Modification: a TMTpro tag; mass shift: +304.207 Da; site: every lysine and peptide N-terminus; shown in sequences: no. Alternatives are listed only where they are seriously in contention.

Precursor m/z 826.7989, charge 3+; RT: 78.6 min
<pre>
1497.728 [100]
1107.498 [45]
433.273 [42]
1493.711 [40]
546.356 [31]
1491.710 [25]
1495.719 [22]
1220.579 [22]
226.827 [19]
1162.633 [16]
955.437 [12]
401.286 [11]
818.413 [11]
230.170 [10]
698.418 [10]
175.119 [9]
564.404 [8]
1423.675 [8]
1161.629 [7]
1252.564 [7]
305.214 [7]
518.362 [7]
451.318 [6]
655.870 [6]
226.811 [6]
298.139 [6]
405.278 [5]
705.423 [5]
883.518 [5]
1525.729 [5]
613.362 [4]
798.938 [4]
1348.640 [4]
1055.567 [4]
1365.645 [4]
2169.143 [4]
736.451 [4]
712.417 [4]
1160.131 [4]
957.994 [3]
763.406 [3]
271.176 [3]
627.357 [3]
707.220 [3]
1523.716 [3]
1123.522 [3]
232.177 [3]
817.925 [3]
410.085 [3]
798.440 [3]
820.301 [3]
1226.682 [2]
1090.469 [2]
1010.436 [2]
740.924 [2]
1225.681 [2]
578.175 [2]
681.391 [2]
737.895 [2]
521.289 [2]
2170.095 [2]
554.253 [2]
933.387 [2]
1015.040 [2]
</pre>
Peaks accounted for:
451.32  y1 +K
564.40  y2 +L
736.45  y4 +GD
883.52  y5 +F
1055.57  y7 +GD
1225.68  y9 +GI
763.41  y11^2+ +NW
521.29  b2 +SE
627.36  b5^2+ +KNW
655.87  b6^2+ +G
712.42  b7^2+ +I
740.92  b8^2+ +G
798.44  b9^2+ +D
957.99  b12^2+ +FGD
305.21  cleaved tag
798.94  b9^2+ iso1
1226.68  y9 iso1
Matches:
  SEKNWGIGDFGDLK (strong, 90%)
Formula: C94[13C]21H179N21[15N]6O32 | Error: +0.5 ppm | Share of listed intensity explained: 11% | Neutral mass: 2477.375 Da | Order taken from the database: S1-E2, N4-W5, G11-D12

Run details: Digestion enzyme: trypsin. Recorded on Orbitrap Fusion Lumos.